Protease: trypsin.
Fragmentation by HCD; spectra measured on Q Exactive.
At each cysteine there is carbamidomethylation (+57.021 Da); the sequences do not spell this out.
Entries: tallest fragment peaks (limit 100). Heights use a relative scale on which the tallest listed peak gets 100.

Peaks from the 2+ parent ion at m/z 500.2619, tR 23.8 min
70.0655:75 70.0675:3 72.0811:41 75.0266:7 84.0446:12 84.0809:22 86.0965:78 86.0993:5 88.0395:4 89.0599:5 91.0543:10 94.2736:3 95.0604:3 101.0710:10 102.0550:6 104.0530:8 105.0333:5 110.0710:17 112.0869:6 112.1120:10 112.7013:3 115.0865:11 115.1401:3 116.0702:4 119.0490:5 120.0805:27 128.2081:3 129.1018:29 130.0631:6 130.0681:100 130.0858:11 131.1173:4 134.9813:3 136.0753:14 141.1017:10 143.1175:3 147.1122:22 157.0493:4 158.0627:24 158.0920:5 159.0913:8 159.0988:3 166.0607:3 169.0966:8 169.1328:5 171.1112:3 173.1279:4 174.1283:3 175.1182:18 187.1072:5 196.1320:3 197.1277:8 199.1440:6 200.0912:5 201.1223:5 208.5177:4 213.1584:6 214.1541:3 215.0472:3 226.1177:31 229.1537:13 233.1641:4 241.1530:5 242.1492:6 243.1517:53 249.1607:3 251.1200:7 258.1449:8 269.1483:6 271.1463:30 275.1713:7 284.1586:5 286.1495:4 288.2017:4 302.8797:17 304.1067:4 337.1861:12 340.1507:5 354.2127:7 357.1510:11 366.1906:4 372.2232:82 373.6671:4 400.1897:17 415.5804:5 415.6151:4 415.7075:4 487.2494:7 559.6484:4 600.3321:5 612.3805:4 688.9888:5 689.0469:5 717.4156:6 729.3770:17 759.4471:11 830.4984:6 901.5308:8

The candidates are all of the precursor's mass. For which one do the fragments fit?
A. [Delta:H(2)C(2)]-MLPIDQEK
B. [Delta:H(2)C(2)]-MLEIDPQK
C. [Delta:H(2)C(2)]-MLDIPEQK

Candidate B. Counting the matched b and y ions gives 4 for A, 9 for B and 5 for C.

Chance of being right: 0.90
Labelled peaks: 70.07 = Imm-P, 84.04 = Imm-E-H2O, 84.08 = Imm-K-NH3, 86.10 = Imm-L/I, 88.04 = Imm-D, 101.07 = Imm-Q, 102.06 = Imm-E, 104.05 = Imm-M, 129.10 = y1-H2O, 130.07 = a1, 130.09 = y1-NH3, 147.11 = y1, 158.06 = b1, 226.12 = internal-PQ, 243.15 = a2, 258.14 = y2-NH3, 271.15 = b2, 275.17 = y2, 354.21 = y3-H2O, 372.22 = y3, 400.19 = b3, 487.25 = y4, 600.33 = y5, 729.38 = y6